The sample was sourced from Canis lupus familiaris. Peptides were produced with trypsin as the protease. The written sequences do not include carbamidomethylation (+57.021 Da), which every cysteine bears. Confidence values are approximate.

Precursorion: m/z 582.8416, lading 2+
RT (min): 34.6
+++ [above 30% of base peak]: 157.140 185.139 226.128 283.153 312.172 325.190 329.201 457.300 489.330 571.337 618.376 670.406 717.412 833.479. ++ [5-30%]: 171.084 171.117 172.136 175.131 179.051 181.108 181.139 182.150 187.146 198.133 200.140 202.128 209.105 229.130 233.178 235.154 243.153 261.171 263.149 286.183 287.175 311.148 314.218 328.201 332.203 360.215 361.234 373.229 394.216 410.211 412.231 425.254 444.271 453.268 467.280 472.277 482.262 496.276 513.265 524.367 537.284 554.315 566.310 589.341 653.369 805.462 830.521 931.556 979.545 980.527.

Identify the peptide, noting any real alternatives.
1. ALFYVNKPGR - 0.99

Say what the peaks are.
157.140 (a2); 286.183 (y5++); 312.172 (y3-NH3); 329.201 (y3); 332.203 (b3); 410.211 (b7-NH3++); 457.300 (y4); 467.280 (b8++); 482.262 (y8-NH3++); 554.315 (y5-NH3); 571.337 (y5); 653.369 (y6-NH3); 670.406 (y6); 833.479 (y7); 980.527 (y8)

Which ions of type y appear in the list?
y3, y4, y5, y6, y7 and y8.

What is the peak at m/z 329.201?
The peak at m/z 329.201 comes from y3, that is, the last 3 residues (PGR), charge 1+.

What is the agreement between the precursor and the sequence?
The expected m/z is 582.8298, making the error +20.2 ppm.